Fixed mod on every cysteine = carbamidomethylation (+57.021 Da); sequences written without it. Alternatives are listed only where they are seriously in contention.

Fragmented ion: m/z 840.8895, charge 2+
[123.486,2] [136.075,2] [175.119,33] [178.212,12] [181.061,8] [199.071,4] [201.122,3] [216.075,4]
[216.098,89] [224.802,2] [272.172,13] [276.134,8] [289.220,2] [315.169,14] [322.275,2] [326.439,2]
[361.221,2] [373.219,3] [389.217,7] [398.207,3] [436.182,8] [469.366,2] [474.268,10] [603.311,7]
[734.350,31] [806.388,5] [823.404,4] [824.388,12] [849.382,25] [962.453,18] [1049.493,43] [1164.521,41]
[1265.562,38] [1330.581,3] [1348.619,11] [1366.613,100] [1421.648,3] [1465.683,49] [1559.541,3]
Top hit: SQVTTDSLDMETTPR
Probability correct: 99%
Mods: none
Molecular formula: C67H113N19O29S
Calculated monoisotopic mass: 1679.7672 Da
Intensity explained: 83%
Source protein: Hyccin (LOC113508009, A0A7E5X2Z2)
Protein positions: 486-500
Protein's organism: Trichoplusia ni
Neutral mass: 1679.764 Da
Residues whose order the peaks leave open: S1-Q2
Peak labels:
[123.486,2](?) [136.075,2](?) [175.119,33](y1) [178.212,12](?) [181.061,8](?) [199.071,4](b2-NH3) [201.122,3](int VT) [216.075,4](?)
[216.098,89](b2) [224.802,2](?) [272.172,13](y2) [276.134,8](?) [289.220,2](?) [315.169,14](b3) [322.275,2](?) [326.439,2](?)
[361.221,2](?) [373.219,3](y3) [389.217,7](?) [398.207,3](b4-H2O) [436.182,8](?) [469.366,2](?) [474.268,10](y4) [603.311,7](y5)
[734.350,31](y6) [806.388,5](?) [823.404,4](?) [824.388,12](?) [849.382,25](y7) [962.453,18](y8) [1049.493,43](y9) [1164.521,41](y10)
[1265.562,38](y11) [1330.581,3](?) [1348.619,11](?) [1366.613,100](y12) [1421.648,3](?) [1465.683,49](y13) [1559.541,3](?)

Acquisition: The study's record names Spodoptera frugiperda and Trichoplusia ni. Recorded for this sample: strain: High Five; material: cells; extract: tryptic peptides, high pH reversed-phase prefractionated; method: MaxQuant Andromeda peak list, HCD FTMS. Digestion of the proteins employed trypsin. Multiply charged fragments may be listed at their singly charged m/z, since the data were charge-deconvoluted.